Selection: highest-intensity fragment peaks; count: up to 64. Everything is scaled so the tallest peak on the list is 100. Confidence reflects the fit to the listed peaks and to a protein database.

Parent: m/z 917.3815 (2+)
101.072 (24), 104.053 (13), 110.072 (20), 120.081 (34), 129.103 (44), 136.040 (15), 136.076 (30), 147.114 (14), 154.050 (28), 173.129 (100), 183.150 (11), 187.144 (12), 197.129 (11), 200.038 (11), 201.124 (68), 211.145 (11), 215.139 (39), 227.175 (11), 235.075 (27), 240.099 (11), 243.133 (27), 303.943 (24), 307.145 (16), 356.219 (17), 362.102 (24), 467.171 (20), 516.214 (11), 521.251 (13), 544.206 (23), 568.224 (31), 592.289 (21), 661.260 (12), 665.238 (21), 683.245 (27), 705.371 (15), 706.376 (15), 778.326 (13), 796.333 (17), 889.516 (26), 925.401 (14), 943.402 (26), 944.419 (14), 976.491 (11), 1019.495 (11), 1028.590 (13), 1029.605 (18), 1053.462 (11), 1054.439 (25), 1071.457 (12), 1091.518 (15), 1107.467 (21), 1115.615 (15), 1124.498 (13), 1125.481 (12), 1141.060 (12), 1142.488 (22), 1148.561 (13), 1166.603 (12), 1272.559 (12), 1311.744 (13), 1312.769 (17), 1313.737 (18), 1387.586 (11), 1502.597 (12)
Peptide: unidentified
Measured neutral mass: 1832.748 Da

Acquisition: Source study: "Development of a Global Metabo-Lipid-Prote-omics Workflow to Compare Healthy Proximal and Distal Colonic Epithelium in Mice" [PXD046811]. The sample analysed here came from Mus musculus. Recorded for this sample: genotype: wild type; health: healthy. Digestion was done with trypsin. Spectra were acquired by HCD fragmentation; the instrument was Q Exactive HF-X.